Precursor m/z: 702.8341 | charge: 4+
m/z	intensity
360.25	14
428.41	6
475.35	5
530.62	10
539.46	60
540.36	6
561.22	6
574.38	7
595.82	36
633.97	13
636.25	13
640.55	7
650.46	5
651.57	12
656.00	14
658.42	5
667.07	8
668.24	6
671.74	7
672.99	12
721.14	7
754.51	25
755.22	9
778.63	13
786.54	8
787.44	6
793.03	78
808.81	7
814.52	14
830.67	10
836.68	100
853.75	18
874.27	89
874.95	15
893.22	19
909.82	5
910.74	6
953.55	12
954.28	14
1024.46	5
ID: STLMDTLFN[+0.9840]TKFESDPATHNEPGVR
Probability: 60%
Not ruled out: STLMDTLFNTKFESDPATHN[+0.9840]EPGVR, 20%
Observed mass: 2807.307 Da
Peak assignments for the leading candidate: [(428.41, "y4"), (539.46, "y10++"), (595.82, "y16+++"), (633.97, "y17+++"), (640.55, "y12++"), (754.51, "y20+++"), (778.63, "y14++"), (793.03, "y21+++"), (808.81, "b14++"), (836.68, "y22+++"), (874.27, "y23+++"), (893.22, "y16++"), (1024.46, "b9")]

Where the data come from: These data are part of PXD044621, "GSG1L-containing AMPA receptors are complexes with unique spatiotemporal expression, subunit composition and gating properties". The sample is from Rattus norvegicus. Affinity purification from solubilized rat brain membranes; SDS-PAGE, silver stain, lanes cut in two, in-gel trypsin digestion; nano-LC C18 reversed phase, Orbitrap Elite, positive ESI, CID top-10 data-dependent acquisition. Sample details: material: brain membranes; extract: affinity purified protein complexes, in-gel tryptic digest. Digestion was done with trypsin. MS instrument: LTQ Orbitrap Elite. Low-resolution MS/MS; allow 0.5 m/z on fragment masses.